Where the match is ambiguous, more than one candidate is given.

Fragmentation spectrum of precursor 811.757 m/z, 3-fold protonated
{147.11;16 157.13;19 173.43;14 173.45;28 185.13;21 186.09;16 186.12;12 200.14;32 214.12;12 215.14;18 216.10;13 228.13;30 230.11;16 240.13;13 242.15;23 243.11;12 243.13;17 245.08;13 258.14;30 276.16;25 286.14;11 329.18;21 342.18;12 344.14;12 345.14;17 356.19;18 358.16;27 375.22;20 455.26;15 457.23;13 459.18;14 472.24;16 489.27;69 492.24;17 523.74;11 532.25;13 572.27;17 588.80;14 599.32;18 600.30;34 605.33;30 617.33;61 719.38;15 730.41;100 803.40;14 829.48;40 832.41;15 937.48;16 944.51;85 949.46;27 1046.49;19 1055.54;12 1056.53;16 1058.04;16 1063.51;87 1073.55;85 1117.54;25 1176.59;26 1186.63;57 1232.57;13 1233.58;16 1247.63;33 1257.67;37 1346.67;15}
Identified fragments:
147.11: y1
276.16: y2
375.22: y3
489.27: y4
617.33: y5
730.41: y6
829.48: y7
944.51: y8
1073.55: y9
1186.63: y10
1257.67: y11
200.14: b2
329.18: b3
492.24: b4
605.33: b5
719.38: b6
949.46: b8
1063.51: b9
532.25: b9 2+
1176.59: b10
588.80: b10 2+
1247.63: b11
258.14: y2-H2O
472.24: y4-NH3
599.32: y5-H2O
600.30: y5-NH3
1055.54: y9-H2O
1046.49: b9-NH3
523.74: b9-NH3 2+
157.13: int IA-CO
185.13: int IA
186.12: int NV-CO
214.12: int NV
215.14: int LE-CO
216.10: int NT
228.13: int IN
242.15: int LQ
243.11: int QN
243.13: int LE
245.08: int ED
342.18: int QNV
344.14: int EDV
345.14: int NTE
356.19: int LQN
358.16: int LED
455.26: int VLQN
457.23: int LEDV
459.18: int NTEN
First choice: AKEYINTENIALEDVLQNVEK
Reliability: firm, 99%
Calculated mass: 2432.2435 Da; Protein match: Endonuclease MutS2 (mutS2, Q189Q3); Organism: Clostridioides difficile; Precursor neutral mass: 2432.249 Da; Residues the ladder does not order: A1-K2, T7-E8

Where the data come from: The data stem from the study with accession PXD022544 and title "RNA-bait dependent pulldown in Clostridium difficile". The sample was sourced from Clostridioides difficile 630. The sample: strain: 630; material: cell lysate; extract: RNA-bait pull-down eluate (streptavidin beads). Protease used: trypsin. Setup: Orbitrap Fusion, HCD.